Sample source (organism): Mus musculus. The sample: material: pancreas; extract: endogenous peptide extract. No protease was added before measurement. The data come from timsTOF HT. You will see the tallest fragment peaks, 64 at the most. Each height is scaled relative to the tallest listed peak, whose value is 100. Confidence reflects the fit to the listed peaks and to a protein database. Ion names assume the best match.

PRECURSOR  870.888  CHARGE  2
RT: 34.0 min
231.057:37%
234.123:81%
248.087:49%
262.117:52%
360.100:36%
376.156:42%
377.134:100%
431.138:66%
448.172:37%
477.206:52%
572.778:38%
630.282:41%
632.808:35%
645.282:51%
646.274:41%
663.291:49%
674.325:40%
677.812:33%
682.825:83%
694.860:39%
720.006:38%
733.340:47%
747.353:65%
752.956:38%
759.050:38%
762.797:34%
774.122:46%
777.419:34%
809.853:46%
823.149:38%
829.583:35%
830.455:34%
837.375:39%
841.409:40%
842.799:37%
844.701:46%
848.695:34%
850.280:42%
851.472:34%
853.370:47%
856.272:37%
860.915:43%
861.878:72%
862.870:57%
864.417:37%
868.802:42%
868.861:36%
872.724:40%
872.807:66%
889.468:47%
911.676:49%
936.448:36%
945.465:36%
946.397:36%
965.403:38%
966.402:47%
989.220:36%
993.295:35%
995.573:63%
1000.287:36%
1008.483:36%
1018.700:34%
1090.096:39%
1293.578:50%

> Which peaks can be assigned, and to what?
{"248.087": "y2 +ND", "377.134": "y3 +E", "448.172": "y4 +A", "965.403": "y8", "262.117": "b2 +NF", "376.156": "b3 +N", "477.206": "b4 +T", "663.291": "b5 +W", "682.825": "b11++", "747.353": "b12++ +E", "231.057": "y2-NH3", "360.100": "y3-NH3", "431.138": "y4-NH3", "645.282": "b5-H2O", "646.274": "b5-NH3", "572.778": "b9-H2O++", "234.123": "a2", "861.878": "p-H2O++", "966.402": "y8 M+1"}

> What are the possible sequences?
NFNTWIRETMAEND
Reliability: near certain

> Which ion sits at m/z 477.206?
The ion at m/z 477.206 is b4, corresponding to the first 4 residues (NFNT), charge 1+.

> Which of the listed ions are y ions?
y2, y3, y4 and y8.